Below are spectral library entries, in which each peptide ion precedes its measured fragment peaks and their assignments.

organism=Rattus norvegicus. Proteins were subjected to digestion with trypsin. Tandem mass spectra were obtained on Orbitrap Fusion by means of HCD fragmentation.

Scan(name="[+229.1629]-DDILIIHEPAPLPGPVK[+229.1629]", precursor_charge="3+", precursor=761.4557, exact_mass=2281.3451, mz=[120.081, 136.076, 141.102, 155.081, 166.061, 169.097, 169.134, 175.119, 181.598, 183.149, 211.144, 230.170, 239.114, 248.181, 249.098, 251.151, 252.134, 266.150, 267.109, 286.702, 298.140, 315.213, 317.203, 323.208, 345.198, 346.152, 351.203, 351.240, 363.740, 376.277, 377.184, 379.235, 380.193, 430.287, 460.225, 475.345, 486.289, 503.320, 517.275, 525.314, 545.314, 569.348, 572.398, 573.309, 589.835, 593.351, 629.420, 638.362, 658.398, 673.879, 685.392, 686.393, 725.469, 726.473, 771.483, 798.477, 799.478, 839.558, 884.566, 912.562, 936.609, 1007.648, 1049.621, 1104.699], relInt=[55, 60, 68, 42, 31, 103, 42, 90, 150, 148, 52, 294, 46, 76, 103, 65, 31, 75, 129, 117, 26, 26, 24, 60, 62, 34, 45, 25, 216, 423, 30, 30, 54, 35, 389, 63, 25, 30, 26, 140, 63, 26, 269, 377, 191, 46, 286, 144, 91, 27, 68, 962, 52, 982, 87, 60, 999, 56, 43, 524, 141, 37, 51, 58], label=["", "", "PA-CO internal", "PG internal", "", "PA internal", "", "", "", "PL-CO internal", "PL internal", "intact tag", "HE-CO internal", "", "HE-H2O internal", "IH internal", "PGP internal", "PAP internal", "HE internal", "y3++", "EPA internal", "y4++", "a1", "", "b1", "", "PGPV internal", "", "y5++", "y1", "", "PAPL internal", "IHE internal", "", "b2", "y2", "", "", "", "b7++", "a3", "", "y3", "b3", "b8++", "", "y4", "b9++", "a4", "b10++", "", "b4", "", "y5", "a5", "", "b5", "y6", "a6", "b6", "y7", "y8", "b7", "y9"])
Certainty: 0.99

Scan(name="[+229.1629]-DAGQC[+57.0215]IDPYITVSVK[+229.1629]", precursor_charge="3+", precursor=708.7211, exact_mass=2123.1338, mz=[120.081, 133.043, 136.076, 159.092, 173.128, 181.598, 185.092, 201.123, 213.087, 230.170, 233.128, 246.127, 248.181, 261.123, 301.161, 309.674, 335.672, 338.699, 345.198, 360.192, 367.210, 374.208, 376.151, 376.276, 381.177, 389.149, 416.235, 416.271, 447.313, 457.245, 473.256, 475.345, 490.283, 505.319, 516.292, 516.793, 529.355, 562.377, 572.325, 573.320, 601.314, 634.361, 643.361, 661.445, 670.336, 676.391, 705.398, 733.349, 733.411, 744.319, 761.345, 762.492, 774.402, 777.389, 804.455, 846.434, 874.429, 875.577, 888.445, 918.491, 989.455, 1121.444, 1221.578, 1249.571], relInt=[41, 65, 153, 41, 77, 67, 40, 42, 50, 405, 412, 49, 78, 207, 101, 58, 76, 68, 161, 35, 58, 35, 40, 590, 100, 64, 122, 43, 69, 85, 235, 234, 93, 69, 56, 77, 103, 653, 52, 104, 452, 71, 67, 204, 148, 48, 96, 192, 62, 40, 402, 346, 43, 130, 47, 66, 128, 91, 54, 90, 999, 61, 39, 76], label=["", "imm(C(cam))", "imm(Y)", "", "TV-CO internal", "", "DP-CO internal", "TV internal", "DP internal", "intact tag", "PY-CO internal", "", "", "PY internal", "", "", "", "", "b1", "", "", "PYI internal", "DPY internal", "y1", "", "C[+57.0215]ID internal", "b2", "", "", "", "b3", "y2", "", "", "", "", "", "y3", "", "a4", "b4", "", "", "y4", "", "", "", "a5", "", "b5-NH3", "b5", "y5", "", "", "", "a6", "b6", "y6", "", "", "b7", "", "a9", "b9"])
Certainty: 0.99

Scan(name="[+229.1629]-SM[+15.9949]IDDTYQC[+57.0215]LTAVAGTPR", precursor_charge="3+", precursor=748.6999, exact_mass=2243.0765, mz=[133.043, 136.075, 175.119, 181.598, 198.087, 230.170, 246.127, 255.145, 272.172, 292.129, 317.202, 345.197, 357.159, 376.276, 400.240, 412.230, 430.241, 444.266, 445.710, 454.716, 459.312, 464.238, 489.360, 501.278, 513.245, 531.298, 546.382, 549.327, 561.328, 577.322, 600.318, 600.347, 618.330, 628.352, 632.364, 657.415, 671.384, 674.441, 689.404, 692.349, 699.389, 717.399, 728.406, 743.378, 772.431, 807.376, 811.500, 816.432, 818.444, 826.415, 844.426, 846.441, 864.398, 885.515, 890.413, 908.424, 959.525, 979.495, 1007.490, 1045.546, 1071.486, 1072.608, 1135.547, 1199.545], relInt=[113, 999, 164, 188, 87, 533, 167, 567, 284, 118, 93, 252, 197, 590, 88, 88, 248, 148, 102, 201, 70, 227, 89, 427, 76, 122, 492, 74, 97, 196, 101, 308, 379, 257, 175, 146, 420, 246, 99, 186, 71, 274, 109, 551, 537, 431, 96, 90, 110, 135, 267, 829, 117, 248, 284, 599, 297, 129, 153, 299, 245, 110, 119, 162], label=["imm(C(cam))", "imm(Y)", "y1", "", "", "intact tag", "", "y2-NH3", "y2", "YQ internal", "b1", "", "", "", "b2-CH4SO", "y4-H2O", "y4", "", "", "", "", "b2", "", "y5", "", "", "", "a3", "", "b3", "", "y6", "", "b4-CH4SO", "", "", "y7", "", "", "b4", "", "", "", "b5-CH4SO", "y8", "b5", "", "", "", "", "b6-CH4SO", "", "", "y9", "b6-H2O", "b6", "", "", "b7-CH4SO", "y10", "b7", "", "b8-CH4SO", "b8"])
Certainty: 0.99

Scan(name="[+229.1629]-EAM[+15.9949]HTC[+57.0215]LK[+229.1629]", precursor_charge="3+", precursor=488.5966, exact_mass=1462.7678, mz=[158.092, 175.119, 176.082, 193.108, 221.103, 230.170, 239.114, 246.127, 248.181, 262.086, 273.212, 298.672, 310.672, 311.679, 325.677, 329.239, 331.218, 340.190, 343.679, 353.198, 354.188, 357.676, 359.213, 362.204, 367.196, 375.709, 376.201, 376.276, 385.197, 399.195, 401.706, 402.255, 405.743, 408.200, 430.250, 433.214, 435.247, 442.219, 444.253, 447.211, 447.277, 456.216, 456.777, 461.261, 467.264, 485.292, 512.285, 513.288, 577.286, 612.325, 612.824, 622.352, 632.365, 647.348, 649.391, 650.347, 704.397, 732.428, 750.439, 755.420, 760.423, 817.453, 818.453, 820.464], relInt=[43, 127, 48, 74, 60, 464, 43, 64, 153, 59, 45, 222, 36, 428, 205, 59, 132, 44, 240, 254, 54, 60, 275, 94, 218, 57, 187, 779, 58, 77, 83, 131, 62, 36, 736, 232, 193, 39, 56, 81, 37, 63, 524, 483, 84, 147, 65, 999, 330, 41, 73, 100, 41, 43, 640, 116, 37, 55, 406, 38, 40, 49, 75, 54], label=["", "", "", "", "", "intact tag", "", "", "", "", "", "", "", "", "", "", "a1", "", "", "", "", "b4++", "b1", "", "", "", "", "y1", "", "b5-H2O++", "", "a2", "", "b5++", "b2", "", "y5-H2O++", "", "y5++", "", "", "", "", "", "precursor-CH4SO+++", "", "", "b3-CH4SO", "b3", "", "", "", "y3-NH3", "", "y3", "b4-CH4SO", "", "y4-H2O", "y4", "", "", "", "", ""])
Certainty: 0.99

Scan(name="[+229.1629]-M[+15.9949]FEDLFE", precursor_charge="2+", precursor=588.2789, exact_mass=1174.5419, mz=[120.080, 136.075, 148.060, 158.092, 159.091, 173.149, 175.119, 176.160, 181.598, 188.160, 201.123, 207.087, 212.103, 221.103, 230.170, 248.180, 256.144, 269.124, 283.140, 294.145, 295.129, 301.243, 313.207, 315.259, 326.146, 329.239, 331.218, 344.156, 345.197, 360.120, 360.174, 376.276, 377.206, 388.169, 388.239, 402.219, 406.265, 431.285, 444.265, 458.282, 459.282, 459.309, 473.329, 475.344, 487.308, 489.360, 524.273, 545.334, 560.329, 570.304, 570.344, 571.282, 581.312, 607.329, 632.360, 653.316, 704.345, 720.413, 768.343, 789.435, 817.429, 862.397, 881.430, 892.455], relInt=[870, 77, 130, 71, 176, 76, 195, 45, 297, 47, 50, 50, 173, 42, 990, 90, 47, 58, 44, 48, 148, 70, 76, 53, 53, 106, 47, 105, 110, 39, 48, 909, 91, 83, 69, 48, 70, 44, 77, 75, 130, 43, 671, 73, 75, 108, 71, 56, 130, 45, 56, 68, 45, 223, 55, 48, 999, 96, 593, 66, 126, 39, 73, 46], label=["imm(F)", "", "y1", "", "", "", "", "", "", "", "", "", "", "", "intact tag", "", "", "", "", "", "y2", "", "", "", "", "", "", "", "", "", "", "", "b1", "", "", "", "", "", "", "", "", "", "", "", "", "", "b2", "", "", "", "", "", "", "", "", "b3", "b4-CH4SO", "", "b4", "", "b5-CH4SO", "", "b5", ""])
Certainty: 0.99

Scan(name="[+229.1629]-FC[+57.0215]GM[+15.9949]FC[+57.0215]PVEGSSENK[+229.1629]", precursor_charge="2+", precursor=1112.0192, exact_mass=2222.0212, mz=[120.081, 133.043, 138.055, 169.133, 173.149, 176.159, 181.599, 186.153, 188.159, 188.165, 230.170, 230.176, 248.181, 301.096, 308.106, 311.827, 313.244, 326.170, 339.166, 349.244, 357.159, 365.095, 376.259, 376.276, 377.239, 383.193, 448.164, 473.292, 478.232, 490.319, 509.275, 537.270, 566.297, 594.291, 595.013, 601.351, 619.362, 649.333, 651.314, 677.328, 706.393, 741.323, 770.386, 793.428, 794.286, 796.402, 824.396, 841.423, 850.447, 893.415, 928.500, 935.043, 956.432, 962.484, 976.821, 979.492, 980.495, 984.427, 1152.557, 1157.598, 1175.613, 1180.544, 1229.627, 1230.625], relInt=[38, 21, 68, 67, 42, 39, 74, 49, 106, 28, 999, 74, 28, 44, 25, 18, 20, 36, 45, 166, 33, 22, 25, 141, 221, 21, 28, 19, 26, 150, 97, 150, 52, 146, 21, 22, 65, 63, 19, 166, 60, 19, 134, 25, 20, 67, 46, 28, 93, 19, 19, 21, 131, 23, 19, 37, 48, 80, 29, 22, 54, 22, 33, 41], label=["imm(F)", "imm(C(cam))", "", "", "", "", "", "", "", "", "intact tag", "", "", "", "", "", "", "PVE internal", "", "a1", "C[+57.0215]PV internal", "C[+57.0215]GM[+15.9949] internal", "", "y1", "b1", "PVEG internal", "", "y2-NH3", "", "y2", "a2", "b2", "a3", "b3", "", "y3-H2O", "y3", "", "", "b4-CH4SO", "y4", "b4", "", "y5", "", "", "b5-CH4SO", "", "y6", "", "", "", "", "", "", "y7", "", "b6-CH4SO", "", "y9-H2O", "y9", "b8-CH4SO", "", ""])
Certainty: 0.99